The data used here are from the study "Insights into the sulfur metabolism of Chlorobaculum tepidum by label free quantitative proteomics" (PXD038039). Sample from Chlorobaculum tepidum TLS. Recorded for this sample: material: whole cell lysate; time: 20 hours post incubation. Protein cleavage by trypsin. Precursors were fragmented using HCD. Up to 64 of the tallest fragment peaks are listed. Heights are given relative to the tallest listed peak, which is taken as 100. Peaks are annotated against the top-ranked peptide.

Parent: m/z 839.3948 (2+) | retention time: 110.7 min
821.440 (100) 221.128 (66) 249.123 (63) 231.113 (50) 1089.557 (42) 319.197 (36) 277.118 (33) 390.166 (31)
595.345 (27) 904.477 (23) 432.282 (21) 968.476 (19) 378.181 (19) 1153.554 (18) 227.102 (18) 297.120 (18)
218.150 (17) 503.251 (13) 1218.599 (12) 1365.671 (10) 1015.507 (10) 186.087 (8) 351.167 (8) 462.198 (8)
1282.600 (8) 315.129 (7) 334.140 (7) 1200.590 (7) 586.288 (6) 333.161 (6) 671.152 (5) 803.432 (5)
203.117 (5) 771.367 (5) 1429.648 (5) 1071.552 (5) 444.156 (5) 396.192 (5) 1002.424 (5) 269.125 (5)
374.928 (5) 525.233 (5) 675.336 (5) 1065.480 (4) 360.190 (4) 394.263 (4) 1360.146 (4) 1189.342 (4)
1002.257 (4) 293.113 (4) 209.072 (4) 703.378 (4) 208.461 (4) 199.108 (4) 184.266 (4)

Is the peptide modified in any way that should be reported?
Yes, oxidation on M7.

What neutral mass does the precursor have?
Computed: 1676.775 Da. Method: (m/z − 1.00728) × 2.

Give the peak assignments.
- internal-GQ, 186.087
- internal-PE-CO, 199.108
- y(2), 218.150
- a(2), 221.128
- internal-PE, 227.102
- b(2)-H2O, 231.113
- b(2), 249.123
- internal-FE, 277.118
- internal-EY, 293.113
- internal-EGQ-H2O, 297.120
- internal-EGQ, 315.129
- y(3), 319.197
- internal-FEG, 334.140
- b(3)-H2O, 378.181
- internal-PEY, 390.166
- b(3), 396.192
- y(4), 432.282
- internal-FEGQ, 462.198
- internal-PEYL, 503.251
- b(4), 525.233
- y(5), 595.345
- internal-PEYLTA, 675.336
- y(7)-H2O, 803.432
- y(7), 821.440
- y(8)-CH4SO, 904.477
- y(8), 968.476
- y(10)-CH4SO, 1089.557
- y(10), 1153.554
- y(11)-CH4SO, 1218.599
- y(11), 1282.600
- y(12)-CH4SO, 1365.671

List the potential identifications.
FTFEGQM[Oxidation]PEYLTAK - very strong

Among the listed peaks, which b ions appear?
b2, b3 and b4.

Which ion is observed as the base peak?
m/z 821.440 is assigned as y(7), that is, the last 7 residues (PEYLTAK), charge 1+.

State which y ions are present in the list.
y2, y3, y4, y5, y7, y8, y10 and y11.

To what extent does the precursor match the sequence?
Calc. m/z 839.3951, error -0.3 ppm.